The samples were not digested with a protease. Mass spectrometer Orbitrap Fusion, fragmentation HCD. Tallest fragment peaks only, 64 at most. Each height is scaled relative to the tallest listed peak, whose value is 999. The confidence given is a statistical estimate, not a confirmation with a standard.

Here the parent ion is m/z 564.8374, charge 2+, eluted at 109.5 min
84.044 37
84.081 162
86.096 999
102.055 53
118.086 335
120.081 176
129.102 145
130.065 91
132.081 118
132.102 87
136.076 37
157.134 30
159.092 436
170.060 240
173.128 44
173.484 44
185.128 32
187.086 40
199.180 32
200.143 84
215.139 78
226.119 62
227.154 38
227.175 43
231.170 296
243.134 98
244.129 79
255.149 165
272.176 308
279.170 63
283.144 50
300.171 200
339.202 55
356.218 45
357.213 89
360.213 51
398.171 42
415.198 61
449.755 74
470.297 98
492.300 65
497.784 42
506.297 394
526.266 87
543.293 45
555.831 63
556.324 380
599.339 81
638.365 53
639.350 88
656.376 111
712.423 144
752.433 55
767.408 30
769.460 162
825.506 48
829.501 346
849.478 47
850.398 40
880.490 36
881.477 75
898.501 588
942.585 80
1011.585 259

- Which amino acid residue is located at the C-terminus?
  Valine, symbol V.

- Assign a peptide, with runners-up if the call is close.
  WLDKILELV
Conf.: 0.99

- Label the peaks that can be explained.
  L/I immonium 86.096
b7 898.501
W immonium 159.092
b8++ 506.297
prec-NH3++ 556.324
y7 829.501
y1 118.086
a2 272.176
y2 231.170
b8 1011.585
b2 300.171
K-NH3 immonium 84.081
b6 769.460
b5 656.376
int(LE) 243.134
int(LDKI) 470.297
int(LDK) 357.213
b5-NH3 639.350
b4-NH3 526.266
y8 942.585
int(DK) 244.129
int(LE-CO) 215.139
b7-NH3 881.477
b7++ 449.755
prec-H2O++ 555.831
b3 415.198
b6-NH3 752.433
E immonium 102.055
b5-H2O 638.365
y3 360.213
b4 543.293
int(ILE) 356.218
int(IL) 227.175
b8-NH3++ 497.784
E-H2O immonium 84.044
b7-H2O 880.490
int(IL-CO) 199.180